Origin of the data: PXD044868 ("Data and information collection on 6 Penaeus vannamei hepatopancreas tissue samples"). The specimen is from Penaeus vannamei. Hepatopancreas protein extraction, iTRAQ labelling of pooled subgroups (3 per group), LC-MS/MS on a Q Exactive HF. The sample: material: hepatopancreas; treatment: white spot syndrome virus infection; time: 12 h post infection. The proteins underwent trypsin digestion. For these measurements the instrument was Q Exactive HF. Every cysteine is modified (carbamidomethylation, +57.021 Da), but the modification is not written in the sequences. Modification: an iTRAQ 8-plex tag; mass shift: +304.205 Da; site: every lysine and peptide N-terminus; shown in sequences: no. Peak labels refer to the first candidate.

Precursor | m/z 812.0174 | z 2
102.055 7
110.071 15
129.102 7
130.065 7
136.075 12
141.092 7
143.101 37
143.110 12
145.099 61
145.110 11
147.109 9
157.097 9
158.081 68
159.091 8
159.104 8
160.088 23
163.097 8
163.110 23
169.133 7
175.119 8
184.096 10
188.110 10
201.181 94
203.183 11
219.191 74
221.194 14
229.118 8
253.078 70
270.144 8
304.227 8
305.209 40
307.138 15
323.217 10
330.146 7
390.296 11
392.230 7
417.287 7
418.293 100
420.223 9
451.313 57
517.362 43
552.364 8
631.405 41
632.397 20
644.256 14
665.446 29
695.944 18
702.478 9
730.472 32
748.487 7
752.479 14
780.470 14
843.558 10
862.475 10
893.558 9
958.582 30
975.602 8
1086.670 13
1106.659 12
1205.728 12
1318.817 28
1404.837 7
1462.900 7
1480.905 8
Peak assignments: 102.055 is y(1)-H2O, 305.209 is intact tag, 390.296 is a(1), 418.293 is b(1), 517.362 is b(2), 631.405 is b(3), 665.446 is y(3), 695.944 is b(7)++, 702.478 is a(4), 730.472 is b(4), 752.479 is b(8)++, 780.470 is y(4), 843.558 is b(5), 893.558 is y(5), 958.582 is b(6), 975.602 is y(6)-NH3, 1106.659 is y(7), 1205.728 is y(8)
Assignment: LVNVLDKLT
Reliability: confident, 99%
Next best: -
Molecular formula: C60[13C]14H131N17[15N]2O20
Theoretical neutral mass: 1622.0228 Da
Precursor error: -1.6 ppm
Share of listed intensity explained: 33%
Bonds covered: 8 of 8
Protein match: Synembryn-A (C7M84_011802, A0A3R7Q6R0)
Observed mass: 1622.020 Da
Termini: one end was not made by the enzyme
Order not shown by the fragments: none